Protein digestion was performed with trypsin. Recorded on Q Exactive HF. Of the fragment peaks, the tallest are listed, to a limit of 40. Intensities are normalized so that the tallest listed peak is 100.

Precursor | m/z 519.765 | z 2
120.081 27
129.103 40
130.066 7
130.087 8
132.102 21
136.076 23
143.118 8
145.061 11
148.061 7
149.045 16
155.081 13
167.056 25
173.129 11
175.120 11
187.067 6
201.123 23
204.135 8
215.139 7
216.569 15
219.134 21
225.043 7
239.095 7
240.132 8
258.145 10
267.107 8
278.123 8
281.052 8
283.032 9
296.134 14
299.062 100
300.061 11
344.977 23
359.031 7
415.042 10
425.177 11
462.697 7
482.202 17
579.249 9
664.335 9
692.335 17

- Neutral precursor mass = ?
  1037.515 Da, obtained as 2 × (m/z − 1.00728).

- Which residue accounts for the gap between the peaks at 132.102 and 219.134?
  Spacing 87.032 -> serine (S), residue mass 87.032.

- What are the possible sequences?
  SAHEGPIAGSL
Match confidence: high

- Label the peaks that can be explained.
  y1 at 132.102, y2 at 219.134, b3 at 296.134, b4 at 425.177, b5 at 482.202, b6 at 579.249, b7 at 692.335, y2-H2O at 201.123, y3-H2O at 258.145, b3-H2O at 278.123, a7 at 664.335

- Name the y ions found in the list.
  y1 and y2.